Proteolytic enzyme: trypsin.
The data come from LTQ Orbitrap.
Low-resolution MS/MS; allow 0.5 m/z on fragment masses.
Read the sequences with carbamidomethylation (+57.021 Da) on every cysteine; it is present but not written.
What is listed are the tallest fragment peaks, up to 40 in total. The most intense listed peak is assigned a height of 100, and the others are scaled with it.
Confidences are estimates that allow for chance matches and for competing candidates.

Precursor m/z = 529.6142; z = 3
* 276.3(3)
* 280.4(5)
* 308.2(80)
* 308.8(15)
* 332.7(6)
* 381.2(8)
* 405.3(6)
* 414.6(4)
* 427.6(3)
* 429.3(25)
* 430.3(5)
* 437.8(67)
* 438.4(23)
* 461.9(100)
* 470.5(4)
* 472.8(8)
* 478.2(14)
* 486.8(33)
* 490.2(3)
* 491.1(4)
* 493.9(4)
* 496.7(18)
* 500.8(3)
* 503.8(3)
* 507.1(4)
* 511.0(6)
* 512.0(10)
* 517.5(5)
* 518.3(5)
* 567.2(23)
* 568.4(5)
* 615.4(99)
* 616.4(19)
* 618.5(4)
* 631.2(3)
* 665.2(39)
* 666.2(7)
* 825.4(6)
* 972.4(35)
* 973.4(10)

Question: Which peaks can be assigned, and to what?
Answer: 308.2 is y(5)^2+ | 332.7 is b(6)-98^2+ | 381.2 is b(7)-98^2+ | 405.3 is y(3) | 437.8 is b(8)-98^2+ | 461.9 is y(8)^2+ | 478.2 is b(8)-17^2+ or b(8)-18^2+ | 486.8 is b(8)^2+ | 567.2 is b(5)-98 | 568.4 is b(5)-98 iso1 | 615.4 is y(5) | 616.4 is y(5) iso1 | 665.2 is b(5) | 666.2 is b(5) iso1 | 825.4 is y(7) | 972.4 is b(8) | 973.4 is b(8) iso1

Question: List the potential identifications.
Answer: KQQS[+79.9663]LPPIPLETR
Reliability: high, 99%
Not ruled out: none found

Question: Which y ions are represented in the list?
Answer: y3, y5, y7 and y8.